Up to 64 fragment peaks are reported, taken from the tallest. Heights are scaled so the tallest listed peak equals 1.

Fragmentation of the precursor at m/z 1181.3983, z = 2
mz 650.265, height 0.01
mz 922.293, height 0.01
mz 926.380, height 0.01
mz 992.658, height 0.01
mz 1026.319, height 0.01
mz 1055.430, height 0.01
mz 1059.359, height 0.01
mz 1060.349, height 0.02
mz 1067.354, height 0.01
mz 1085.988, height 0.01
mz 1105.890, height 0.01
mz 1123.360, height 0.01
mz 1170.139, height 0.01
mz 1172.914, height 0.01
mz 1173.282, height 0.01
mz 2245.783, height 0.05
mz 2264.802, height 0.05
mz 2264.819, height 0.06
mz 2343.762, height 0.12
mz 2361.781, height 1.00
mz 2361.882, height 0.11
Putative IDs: {"ELEENDS(+79.97)ENS(+79.97)EFEDDGSEK": "probable"}
Modified residues: phosphorylation on S7 and phosphorylation on S10
Monoisotopic mass: 2360.7731 Da
Error: +3.8 ppm
Intensity explained: 69%
Bond coverage: 5 of 18
Protein match: 17S U2 SnRNP complex component HTATSF1 (HTATSF1, O43719)
Position in protein: 591-609
Ions assigned: 650.265 y6, 922.293 y15-H2O(2+), 926.380 y8, 1026.319 b8, 1055.430 y9, 1060.349 y17(2+), 1123.360 b9-NH3, 2361.781 precursor

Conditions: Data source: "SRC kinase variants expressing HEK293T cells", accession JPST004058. Sample from Homo sapiens. The sample: strain: HEK293T; material: cell lysate; extract: TiO2 phosphopeptide enrichment. Digestion protease: trypsin.